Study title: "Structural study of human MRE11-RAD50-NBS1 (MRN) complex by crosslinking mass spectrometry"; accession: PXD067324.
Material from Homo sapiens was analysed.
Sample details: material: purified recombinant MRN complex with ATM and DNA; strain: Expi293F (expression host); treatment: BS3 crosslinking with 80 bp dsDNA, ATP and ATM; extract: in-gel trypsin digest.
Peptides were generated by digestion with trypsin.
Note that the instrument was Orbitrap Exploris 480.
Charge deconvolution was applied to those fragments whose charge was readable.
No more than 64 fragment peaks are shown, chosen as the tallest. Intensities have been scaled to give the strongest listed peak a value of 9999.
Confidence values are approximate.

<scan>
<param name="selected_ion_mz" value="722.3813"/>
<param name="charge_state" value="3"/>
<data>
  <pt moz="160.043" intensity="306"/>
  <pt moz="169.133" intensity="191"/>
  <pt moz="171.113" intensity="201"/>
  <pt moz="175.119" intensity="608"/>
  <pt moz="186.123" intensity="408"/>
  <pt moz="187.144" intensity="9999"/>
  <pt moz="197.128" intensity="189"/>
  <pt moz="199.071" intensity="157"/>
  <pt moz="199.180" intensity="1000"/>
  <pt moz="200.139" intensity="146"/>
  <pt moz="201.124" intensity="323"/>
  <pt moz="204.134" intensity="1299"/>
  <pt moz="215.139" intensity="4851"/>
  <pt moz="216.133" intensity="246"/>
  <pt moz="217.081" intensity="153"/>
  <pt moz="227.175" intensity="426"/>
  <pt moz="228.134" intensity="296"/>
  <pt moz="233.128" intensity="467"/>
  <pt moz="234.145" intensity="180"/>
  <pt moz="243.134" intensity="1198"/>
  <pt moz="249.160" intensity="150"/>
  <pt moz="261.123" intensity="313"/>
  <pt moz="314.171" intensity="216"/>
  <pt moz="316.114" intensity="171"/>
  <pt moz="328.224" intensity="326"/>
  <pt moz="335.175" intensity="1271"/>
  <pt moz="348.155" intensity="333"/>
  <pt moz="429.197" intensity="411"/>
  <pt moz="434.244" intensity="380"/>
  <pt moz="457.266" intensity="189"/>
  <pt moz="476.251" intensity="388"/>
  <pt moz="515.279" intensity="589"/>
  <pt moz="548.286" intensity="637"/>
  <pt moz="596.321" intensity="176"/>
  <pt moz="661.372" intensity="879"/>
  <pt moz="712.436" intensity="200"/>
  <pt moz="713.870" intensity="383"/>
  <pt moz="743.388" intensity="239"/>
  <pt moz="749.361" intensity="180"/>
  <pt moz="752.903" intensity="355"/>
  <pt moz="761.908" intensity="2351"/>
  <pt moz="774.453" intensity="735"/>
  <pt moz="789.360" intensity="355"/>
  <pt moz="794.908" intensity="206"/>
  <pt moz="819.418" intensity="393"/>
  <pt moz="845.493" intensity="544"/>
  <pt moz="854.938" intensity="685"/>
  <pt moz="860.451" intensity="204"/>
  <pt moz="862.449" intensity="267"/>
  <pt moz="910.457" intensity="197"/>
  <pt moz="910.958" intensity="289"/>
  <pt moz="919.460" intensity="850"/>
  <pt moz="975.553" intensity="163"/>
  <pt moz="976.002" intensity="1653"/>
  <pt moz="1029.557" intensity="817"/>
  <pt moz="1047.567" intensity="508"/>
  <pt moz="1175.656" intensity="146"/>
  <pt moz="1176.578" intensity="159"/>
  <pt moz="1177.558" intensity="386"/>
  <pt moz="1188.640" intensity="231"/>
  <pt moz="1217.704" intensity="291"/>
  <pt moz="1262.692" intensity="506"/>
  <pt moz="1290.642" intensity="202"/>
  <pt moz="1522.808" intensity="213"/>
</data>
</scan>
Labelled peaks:
y2 204.134
y3 335.175
y4 434.244
y5 548.286
y6 661.372
y7 774.453
y8 845.493
y9 1047.567
y10 1175.656
y11 1262.692
y13 1522.808
y13++ 761.908
y14++ 819.418
y15++ 854.938
y16++ 919.460
y17++ 976.002
b2 215.139
b3 328.224
b4 457.266
y2-H2O 186.123
y16-H2O++ 910.457
b2-H2O 197.128
a2 187.144
int LL-CO 199.180
int LN-CO 200.139
int SK 216.133
int LL 227.175
int LN 228.134
int PY-CO 233.128
int LE 243.134
int PY 261.123
int LEA 314.171
int EAD 316.114
int PYS 348.155
int LEAD 429.197
int PYSK 476.251
int PYSKW[Oxidation]A 749.361
y16-H2O++ iso1 910.958
Sequence: TLLEADPYSKW[Oxidation]AILNVMGK [firm]
Elemental formula: C99H157N23O29S
Intensity explained: 82%
Neutral mass: 2164.122 Da